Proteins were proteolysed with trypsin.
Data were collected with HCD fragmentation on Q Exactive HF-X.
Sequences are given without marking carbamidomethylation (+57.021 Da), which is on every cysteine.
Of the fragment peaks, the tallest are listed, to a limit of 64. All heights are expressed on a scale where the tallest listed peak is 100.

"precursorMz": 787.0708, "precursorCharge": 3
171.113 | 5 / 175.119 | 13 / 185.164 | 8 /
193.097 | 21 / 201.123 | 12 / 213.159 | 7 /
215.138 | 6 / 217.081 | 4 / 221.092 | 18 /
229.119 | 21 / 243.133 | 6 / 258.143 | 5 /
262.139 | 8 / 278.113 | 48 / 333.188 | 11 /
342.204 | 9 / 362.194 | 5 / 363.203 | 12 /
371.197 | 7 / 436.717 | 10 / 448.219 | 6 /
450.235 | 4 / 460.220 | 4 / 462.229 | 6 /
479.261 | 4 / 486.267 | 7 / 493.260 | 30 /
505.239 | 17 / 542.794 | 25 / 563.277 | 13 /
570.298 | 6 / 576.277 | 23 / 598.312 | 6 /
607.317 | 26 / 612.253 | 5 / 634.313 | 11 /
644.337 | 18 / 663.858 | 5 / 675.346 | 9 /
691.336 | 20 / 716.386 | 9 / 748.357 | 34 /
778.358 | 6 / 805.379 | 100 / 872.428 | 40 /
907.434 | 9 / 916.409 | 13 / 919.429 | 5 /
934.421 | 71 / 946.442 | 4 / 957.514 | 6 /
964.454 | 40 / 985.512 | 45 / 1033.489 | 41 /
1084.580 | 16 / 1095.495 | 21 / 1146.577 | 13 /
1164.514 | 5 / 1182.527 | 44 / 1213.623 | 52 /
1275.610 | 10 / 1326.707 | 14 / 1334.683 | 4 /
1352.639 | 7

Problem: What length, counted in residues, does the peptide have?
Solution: 23 amino acid residues.

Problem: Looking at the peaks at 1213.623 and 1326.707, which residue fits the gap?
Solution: The spacing of 113.084 matches leucine or isoleucine (L/I), whose residue mass is 113.084.

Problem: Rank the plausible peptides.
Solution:
1. RTLDGTPMIVEIVEGGGATESAR [0.99]

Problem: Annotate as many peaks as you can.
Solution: 175.119 (y1), 185.164 (int. IV-CO), 201.123 (int. LD-CO), 213.159 (int. IV), 215.138 (int. TL), 217.081 (int. ES), 229.119 (int. LD), 243.133 (int. EI), 333.188 (y3), 342.204 (int. IVE), 362.194 (b7-H2O^2), 371.197 (b7^2), 436.717 (b8^2), 462.229 (y4), 486.267 (b4), 493.260 (b9^2), 542.794 (b10^2), 563.277 (y5), 570.298 (int. PMIVE), 598.312 (b11-H2O^2), 607.317 (b11^2), 634.313 (y6), 644.337 (b6), 663.858 (b12^2), 691.336 (y7), 748.357 (y8), 805.379 (y9), 872.428 (b8), 916.409 (y10-H2O), 934.421 (y10), 957.514 (a9), 985.512 (b9), 1033.489 (y11), 1084.580 (b10), 1146.577 (y12), 1213.623 (b11), 1275.610 (y13), 1326.707 (b12)

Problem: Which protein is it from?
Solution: RRM domain-containing protein (Esi_0370_0009, D8LLT1), residues 171 to 193.

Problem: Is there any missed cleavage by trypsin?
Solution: Missed cleavages: 1; C-terminal to R1.